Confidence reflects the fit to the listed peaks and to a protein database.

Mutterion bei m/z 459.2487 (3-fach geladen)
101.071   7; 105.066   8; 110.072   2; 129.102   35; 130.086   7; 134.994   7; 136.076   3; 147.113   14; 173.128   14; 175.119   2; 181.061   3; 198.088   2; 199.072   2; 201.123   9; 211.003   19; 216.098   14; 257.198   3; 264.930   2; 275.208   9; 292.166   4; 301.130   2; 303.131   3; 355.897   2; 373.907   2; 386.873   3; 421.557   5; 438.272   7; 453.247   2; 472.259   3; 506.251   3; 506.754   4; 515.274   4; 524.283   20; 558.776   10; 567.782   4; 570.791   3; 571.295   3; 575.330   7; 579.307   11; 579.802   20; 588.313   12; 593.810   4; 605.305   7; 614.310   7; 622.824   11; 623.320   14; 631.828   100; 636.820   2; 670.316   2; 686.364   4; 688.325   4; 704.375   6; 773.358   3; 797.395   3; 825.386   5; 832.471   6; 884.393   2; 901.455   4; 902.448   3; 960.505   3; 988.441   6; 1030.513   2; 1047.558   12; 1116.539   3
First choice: ISQSQKEHYKK (almost certain, 99%)
Chemical formula: C60H98N18O19
Monoisotopic mass: 1374.7256 Da
Mass error: -0.9 ppm
Protein match: Nucleolar transcription factor 1 (UBTF, P17480)
Protein positions: 607-617
Residues whose order the peaks leave open: S4-Q5
Interpreted peaks: y1 = 147.113, y2 = 275.208, y3 = 438.272, y4 = 575.330, y5 = 704.375, y6 = 832.471, y8 = 1047.558, y8++ = 524.283, y9++ = 588.313, y10++ = 631.828, y10+++ = 421.557, b2 = 201.123, y1-H2O = 129.102, y1-NH3 = 130.086, y2-H2O = 257.198, y5-H2O = 686.364, y7-NH3++ = 472.259, y8-H2O++ = 515.274, y9-H2O++ = 579.307, y9-NH3++ = 579.802, y10-H2O++ = 622.824, y10-NH3++ = 623.320, a2 = 173.128, prec-H2O+++ = 453.247, internal SQ-H2O = 198.088, internal SQ = 216.098, internal YK = 292.166, internal HY = 301.130, internal SQS = 303.131, Q immonium = 101.071, H immonium = 110.072, Y immonium = 136.076

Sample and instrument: Biological source: Homo sapiens. Experimental condition: strain: HCC1143; material: cells; extract: HLA class I bound peptides (immunoprecipitation); method: Q Exactive. The spectra were recorded with HCD fragmentation.